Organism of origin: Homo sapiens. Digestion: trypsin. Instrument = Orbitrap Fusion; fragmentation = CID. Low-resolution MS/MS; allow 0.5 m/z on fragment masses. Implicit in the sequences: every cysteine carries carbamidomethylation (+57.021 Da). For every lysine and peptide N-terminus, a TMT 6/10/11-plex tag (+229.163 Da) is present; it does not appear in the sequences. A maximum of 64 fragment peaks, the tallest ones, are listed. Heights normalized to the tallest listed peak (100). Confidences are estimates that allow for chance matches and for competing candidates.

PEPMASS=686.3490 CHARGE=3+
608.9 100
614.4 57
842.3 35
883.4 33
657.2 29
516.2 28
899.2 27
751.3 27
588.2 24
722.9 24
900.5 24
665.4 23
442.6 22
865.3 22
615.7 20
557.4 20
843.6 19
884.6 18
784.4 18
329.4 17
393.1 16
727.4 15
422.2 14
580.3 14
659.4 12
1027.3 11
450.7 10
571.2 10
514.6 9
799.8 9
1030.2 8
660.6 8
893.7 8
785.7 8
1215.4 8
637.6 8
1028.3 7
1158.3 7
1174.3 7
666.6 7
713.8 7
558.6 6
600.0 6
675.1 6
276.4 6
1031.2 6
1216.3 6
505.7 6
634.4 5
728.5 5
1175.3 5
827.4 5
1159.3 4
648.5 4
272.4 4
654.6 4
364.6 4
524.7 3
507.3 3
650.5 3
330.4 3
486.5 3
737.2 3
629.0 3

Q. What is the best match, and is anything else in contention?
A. AGGAQLGVM[+15.9949]QGPMGPMGPR (firm)

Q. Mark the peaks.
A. 329.4 = y3; 514.6 = y10²⁺; 516.2 = b9²⁺; 557.4 = y5; 558.6 = y5+i; 588.2 = y11²⁺; 614.4 = y6 or b5; 637.6 = y12²⁺; 657.2 = b12²⁺ or y13-NH3²⁺; 727.4 = b6; 728.5 = b6+i; 751.3 = b14²⁺; 784.4 = b7; 799.8 = b15²⁺; 842.3 = y8; 865.3 = b16²⁺ or b8-H2O; 883.4 = b8; 884.6 = b17-H2O²⁺; 893.7 = b17²⁺; 899.2 = y9; 1027.3 = y10; 1028.3 = y10+i

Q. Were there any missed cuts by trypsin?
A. Missed sites: 0.

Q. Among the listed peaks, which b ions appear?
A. b6, b7, b8, b9, b14, b15 and b17.

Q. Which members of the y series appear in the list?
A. y3, y5, y8, y9, y10, y11 and y12.

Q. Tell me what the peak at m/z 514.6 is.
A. The ion y10²⁺ accounts for m/z 514.6: the last 10 residues (QGPMGPMGPR), charge 2+.